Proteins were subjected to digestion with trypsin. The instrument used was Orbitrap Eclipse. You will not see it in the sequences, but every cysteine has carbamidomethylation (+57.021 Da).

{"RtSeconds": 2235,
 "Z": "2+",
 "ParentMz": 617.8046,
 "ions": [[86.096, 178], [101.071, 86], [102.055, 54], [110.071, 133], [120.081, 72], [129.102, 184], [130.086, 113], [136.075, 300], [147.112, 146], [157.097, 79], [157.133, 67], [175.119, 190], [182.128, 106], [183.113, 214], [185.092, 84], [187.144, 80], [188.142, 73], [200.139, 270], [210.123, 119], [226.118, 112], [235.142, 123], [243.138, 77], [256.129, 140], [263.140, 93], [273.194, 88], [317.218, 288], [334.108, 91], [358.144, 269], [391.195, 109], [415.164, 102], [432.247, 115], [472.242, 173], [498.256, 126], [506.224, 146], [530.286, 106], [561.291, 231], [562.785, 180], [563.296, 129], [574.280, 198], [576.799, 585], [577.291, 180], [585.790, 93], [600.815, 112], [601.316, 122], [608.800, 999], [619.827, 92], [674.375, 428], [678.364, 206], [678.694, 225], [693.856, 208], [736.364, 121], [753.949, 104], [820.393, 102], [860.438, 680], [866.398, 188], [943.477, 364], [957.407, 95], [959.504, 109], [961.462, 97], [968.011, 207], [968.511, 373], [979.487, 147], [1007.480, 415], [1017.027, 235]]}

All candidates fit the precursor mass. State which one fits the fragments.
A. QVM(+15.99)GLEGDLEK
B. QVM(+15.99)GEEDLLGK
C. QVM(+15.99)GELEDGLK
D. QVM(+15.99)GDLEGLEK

Candidate C. Matching the b and y ions to the spectrum gives 4 for A, 5 for B, 7 for C and 3 for D.

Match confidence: near certain, 99%
Fragment matches: 86.096 (immonium L/I), 101.071 (a1), 102.055 (immonium E), 129.102 (y1-H2O), 130.086 (y1-NH3), 147.112 (y1), 200.139 (a2), 210.123 (b2-H2O), 317.218 (y3), 334.108 (internal-M(+15.99)GE), 358.144 (b3-NH3), 415.164 (b4-NH3), 432.247 (y4), 561.291 (y5), 608.800 (p-H2O(2+)), 674.375 (y6), 860.438 (y8), 943.477 (y9-CH4SO), 957.407 (b9-H2O), 1007.480 (y9)